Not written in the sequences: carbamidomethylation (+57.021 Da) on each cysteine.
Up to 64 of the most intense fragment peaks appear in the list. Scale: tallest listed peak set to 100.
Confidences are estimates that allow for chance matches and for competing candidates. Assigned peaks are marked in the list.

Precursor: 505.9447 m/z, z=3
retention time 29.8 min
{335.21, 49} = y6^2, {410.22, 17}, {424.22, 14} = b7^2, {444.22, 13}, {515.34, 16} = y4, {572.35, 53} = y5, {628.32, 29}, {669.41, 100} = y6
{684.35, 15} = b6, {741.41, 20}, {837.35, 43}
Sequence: PSKEIEYPGQVLR, 85%
Theoretical neutral mass: 1514.8093 Da
Cleavages seen: 4 of 12
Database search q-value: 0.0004
Measured neutral mass: 1514.812 Da
Termini: one end was not made by the enzyme

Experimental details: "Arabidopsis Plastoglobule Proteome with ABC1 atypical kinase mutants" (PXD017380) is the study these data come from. The material is from Arabidopsis thaliana. Sample conditions: strain: Col-0; time: 2.5 weeks growth; medium: soil, 16 hour photoperiod. Protein digestion was performed with trypsin. Spectra from Q Exactive.